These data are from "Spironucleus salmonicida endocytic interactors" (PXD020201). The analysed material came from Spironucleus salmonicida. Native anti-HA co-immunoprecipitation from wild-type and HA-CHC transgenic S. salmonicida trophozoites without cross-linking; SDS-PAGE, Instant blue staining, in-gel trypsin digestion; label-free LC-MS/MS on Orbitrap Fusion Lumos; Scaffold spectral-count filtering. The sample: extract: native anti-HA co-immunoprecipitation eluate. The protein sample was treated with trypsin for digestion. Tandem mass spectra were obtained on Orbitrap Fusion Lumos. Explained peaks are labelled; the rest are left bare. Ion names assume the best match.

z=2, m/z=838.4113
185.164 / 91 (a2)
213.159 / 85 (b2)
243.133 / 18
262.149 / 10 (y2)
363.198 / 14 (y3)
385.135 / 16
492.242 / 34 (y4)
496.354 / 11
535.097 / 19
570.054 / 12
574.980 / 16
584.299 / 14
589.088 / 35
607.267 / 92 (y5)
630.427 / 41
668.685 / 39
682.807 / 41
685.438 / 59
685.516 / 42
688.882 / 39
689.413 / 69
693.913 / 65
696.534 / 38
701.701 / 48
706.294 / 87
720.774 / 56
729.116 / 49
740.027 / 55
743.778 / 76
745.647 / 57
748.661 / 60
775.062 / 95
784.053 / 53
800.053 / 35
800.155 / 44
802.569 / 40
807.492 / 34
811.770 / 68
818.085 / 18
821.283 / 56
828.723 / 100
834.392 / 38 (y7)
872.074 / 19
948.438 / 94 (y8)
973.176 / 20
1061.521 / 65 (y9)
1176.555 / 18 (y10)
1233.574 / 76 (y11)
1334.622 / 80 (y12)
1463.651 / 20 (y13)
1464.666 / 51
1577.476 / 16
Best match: VIETGDLNNIDETSR - 0.99
Chemical formula: C68H114N20O29 | Theoretical neutral mass: 1674.8061 Da | Share of listed intensity explained: 30% | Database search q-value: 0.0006 | Stretches of unproven order: V1-I2, N9-I10, S14-R15